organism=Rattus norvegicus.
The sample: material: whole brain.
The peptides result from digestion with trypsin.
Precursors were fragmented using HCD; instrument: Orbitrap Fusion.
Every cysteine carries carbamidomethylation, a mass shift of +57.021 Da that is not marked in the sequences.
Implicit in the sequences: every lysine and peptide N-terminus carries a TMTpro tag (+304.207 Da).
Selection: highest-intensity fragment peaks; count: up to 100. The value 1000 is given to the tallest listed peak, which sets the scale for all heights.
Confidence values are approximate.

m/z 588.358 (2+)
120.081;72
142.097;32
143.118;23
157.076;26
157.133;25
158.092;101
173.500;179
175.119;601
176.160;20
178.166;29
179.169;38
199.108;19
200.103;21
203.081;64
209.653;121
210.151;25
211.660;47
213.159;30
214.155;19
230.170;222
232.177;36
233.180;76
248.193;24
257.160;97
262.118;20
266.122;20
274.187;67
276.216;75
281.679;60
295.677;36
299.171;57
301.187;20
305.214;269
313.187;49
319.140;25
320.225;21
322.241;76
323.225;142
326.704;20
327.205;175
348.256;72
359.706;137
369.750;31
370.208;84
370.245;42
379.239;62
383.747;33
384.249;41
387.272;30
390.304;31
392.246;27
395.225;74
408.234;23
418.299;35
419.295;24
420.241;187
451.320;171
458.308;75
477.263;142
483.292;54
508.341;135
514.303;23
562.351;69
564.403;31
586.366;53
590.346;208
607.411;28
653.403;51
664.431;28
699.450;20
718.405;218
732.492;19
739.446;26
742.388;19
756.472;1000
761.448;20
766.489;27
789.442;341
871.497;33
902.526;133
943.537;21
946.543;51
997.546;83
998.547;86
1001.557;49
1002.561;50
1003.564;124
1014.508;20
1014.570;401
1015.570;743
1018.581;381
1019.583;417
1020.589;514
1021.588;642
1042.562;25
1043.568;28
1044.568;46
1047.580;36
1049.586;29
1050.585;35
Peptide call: DGIQALVR (0.99)
Modified residues: only the fixed ones
Chemical formula: C45[13C]7H91N13[15N]2O15
Bond coverage: 7 of 7
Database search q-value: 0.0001
Source protein: F-box/LRR-repeat protein 20 (Fbxl20, Q9QZH7)
Stretches of unproven order: none
Labelled peaks: 158.092 y1-NH3, 175.119 y1, 257.160 y2-NH3, 274.187 y2, 299.171 GIQ internal, 305.214 whole tag, 313.187 IQA internal, 370.208 GIQA internal, 370.245 y3-NH3, 387.272 y3, 392.246 a1, 420.241 b1, 458.308 y4, 477.263 b2, 562.351 a3, 586.366 y5, 590.346 b3, 699.450 y6, 718.405 b4, 739.446 y7-NH3, 756.472 y7, 761.448 a5, 789.442 b5, 902.526 b6